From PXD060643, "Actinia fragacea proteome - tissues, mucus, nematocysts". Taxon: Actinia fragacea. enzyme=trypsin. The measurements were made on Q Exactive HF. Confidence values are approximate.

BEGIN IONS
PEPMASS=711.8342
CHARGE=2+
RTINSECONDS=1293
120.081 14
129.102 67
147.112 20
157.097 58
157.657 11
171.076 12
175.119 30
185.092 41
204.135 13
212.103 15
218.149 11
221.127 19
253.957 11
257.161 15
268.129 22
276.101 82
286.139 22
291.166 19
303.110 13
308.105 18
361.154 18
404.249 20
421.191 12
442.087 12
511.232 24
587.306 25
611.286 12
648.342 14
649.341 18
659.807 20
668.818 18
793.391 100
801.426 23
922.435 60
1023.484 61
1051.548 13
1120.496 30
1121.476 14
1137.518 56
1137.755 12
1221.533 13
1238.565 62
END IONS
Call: SPTNTEGSNNFVR
Certainty: 0.99
Other candidates: none found
PTMs: none
Molecular formula: C58H91N19O23
Calculated monoisotopic mass: 1421.6535 Da
Precursor error: +0.2 ppm
Explained intensity: 53%
Measured neutral mass: 1421.654 Da
Fragment ions:
F immonium	120.081
a2	157.097
y1	175.119
b2	185.092
y2-NH3	257.161
b3-H2O	268.129
b3	286.139
y5	649.341
y12-NH3(2+)	659.807
y7	793.391
y8	922.435
y9	1023.484
y10-NH3	1120.496
y10	1137.518
y11	1238.565